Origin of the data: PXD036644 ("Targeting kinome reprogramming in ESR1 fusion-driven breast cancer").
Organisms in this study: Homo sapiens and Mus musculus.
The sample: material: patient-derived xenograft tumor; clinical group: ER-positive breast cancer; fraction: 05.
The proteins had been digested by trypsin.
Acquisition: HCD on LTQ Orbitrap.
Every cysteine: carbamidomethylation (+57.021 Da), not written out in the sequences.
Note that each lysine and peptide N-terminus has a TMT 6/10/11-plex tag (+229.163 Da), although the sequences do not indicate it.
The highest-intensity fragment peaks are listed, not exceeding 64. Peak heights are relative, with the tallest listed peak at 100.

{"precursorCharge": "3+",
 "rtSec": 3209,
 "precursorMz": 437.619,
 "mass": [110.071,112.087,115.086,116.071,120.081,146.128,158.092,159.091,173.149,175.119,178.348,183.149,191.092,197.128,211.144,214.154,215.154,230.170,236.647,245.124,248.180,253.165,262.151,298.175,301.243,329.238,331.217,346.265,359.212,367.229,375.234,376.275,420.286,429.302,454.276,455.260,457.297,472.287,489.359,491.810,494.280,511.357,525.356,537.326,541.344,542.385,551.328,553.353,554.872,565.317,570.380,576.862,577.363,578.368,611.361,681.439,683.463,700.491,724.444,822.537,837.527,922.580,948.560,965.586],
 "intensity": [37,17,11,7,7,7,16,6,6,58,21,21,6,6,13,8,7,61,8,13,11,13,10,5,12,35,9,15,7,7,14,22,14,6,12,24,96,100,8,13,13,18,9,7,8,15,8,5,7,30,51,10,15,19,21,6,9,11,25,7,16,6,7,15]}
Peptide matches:
  VQLLRPLSR (99%)
Monoisotopic mass: 1309.8397 Da; Intensity explained: 65%; Observed mass: 1309.835 Da; Order not fixed by the main ion series: none
Marked peaks: 112.087 is R-17 immonium, 158.092 is y1-17, 175.119 is y1, 183.149 is internal PL-28, 211.144 is internal PL, 230.170 is whole tag, 236.647 is y4^2+, 245.124 is y2-17, 262.151 is y2, 298.175 is internal PLS, 301.243 is a1, 329.238 is b1, 375.234 is y3, 420.286 is b5^2+, 429.302 is a2, 454.276 is y4-18, 455.260 is y4-17, 457.297 is b2, 472.287 is y4, 491.810 is y8^2+, 525.356 is b7^2+, 542.385 is a3, 553.353 is b3-17, 570.380 is b3, 611.361 is y5-17, 683.463 is b4, 724.444 is y6-17, 822.537 is b5-17, 837.527 is y7-17, 965.586 is y8-17